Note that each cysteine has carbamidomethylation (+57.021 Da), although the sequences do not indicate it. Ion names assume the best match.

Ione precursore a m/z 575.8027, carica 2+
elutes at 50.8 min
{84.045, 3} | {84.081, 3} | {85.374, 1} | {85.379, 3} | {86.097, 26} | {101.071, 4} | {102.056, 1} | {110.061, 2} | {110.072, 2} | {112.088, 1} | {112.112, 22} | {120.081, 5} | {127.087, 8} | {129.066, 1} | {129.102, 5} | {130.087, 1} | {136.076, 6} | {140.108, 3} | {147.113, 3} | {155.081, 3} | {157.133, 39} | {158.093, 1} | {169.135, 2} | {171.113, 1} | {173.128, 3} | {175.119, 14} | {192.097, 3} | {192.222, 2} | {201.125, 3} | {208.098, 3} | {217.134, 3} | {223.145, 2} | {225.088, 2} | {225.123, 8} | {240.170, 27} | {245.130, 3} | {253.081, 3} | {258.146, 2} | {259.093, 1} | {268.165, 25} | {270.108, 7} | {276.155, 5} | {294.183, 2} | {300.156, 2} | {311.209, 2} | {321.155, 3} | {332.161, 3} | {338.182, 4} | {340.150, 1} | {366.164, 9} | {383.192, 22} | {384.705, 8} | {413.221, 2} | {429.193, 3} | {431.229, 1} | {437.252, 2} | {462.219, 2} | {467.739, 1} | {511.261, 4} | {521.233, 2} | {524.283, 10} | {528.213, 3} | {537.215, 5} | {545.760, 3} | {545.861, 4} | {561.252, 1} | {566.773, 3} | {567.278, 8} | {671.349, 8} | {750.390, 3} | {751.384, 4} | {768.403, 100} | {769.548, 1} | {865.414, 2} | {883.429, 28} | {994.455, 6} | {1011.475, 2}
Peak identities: 175.119 (y1+ +R) | 338.182 (y2+ +Y) | 437.252 (y3+ +V) | 524.283 (y4+ +S) | 671.349 (y5+ +F) | 768.403 (y6+ +P) | 384.705 (y6++) | 883.429 (y7+ +D) | 140.108 (b1+ +[+26.0157]-L) | 268.165 (b2+ +Q) | 383.192 (b3+ +D) | 158.093 (y1-NH3+) | 321.155 (y2-NH3+) | 750.390 (y6-H2O+) | 751.384 (y6-NH3+) | 865.414 (y7-H2O+) | 994.455 (y8-NH3+) | 366.164 (b3-NH3+) | 112.112 (a1+) | 240.170 (a2+) | 217.134 (PF-CO internal) | 245.130 (PF internal) | 332.161 (PFS internal) | 431.229 (PFSV internal) | 84.045 (Imm-Q-NH3) | 86.097 (Imm-L/I) | 101.071 (Imm-Q) | 112.088 (Imm-R-NH3) | 120.081 (Imm-F) | 136.076 (Imm-Y)
Match: [+26.0157]-LQDPFSVYR
ID confidence: 90%
Monoisotopic mass: 1149.5819 Da
Mass error: +7.8 ppm
Species: Mus musculus
Observed mass: 1149.591 Da
Order not shown by the fragments: none

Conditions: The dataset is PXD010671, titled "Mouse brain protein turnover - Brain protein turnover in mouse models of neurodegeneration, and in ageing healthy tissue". Derived from Mus musculus. Conditions of this sample: medium: heavy lysine (13C6-lysine) diet. The enzyme used for digestion was trypsin. Mass spectrometer: Q Exactive. Fragmentation method: HCD.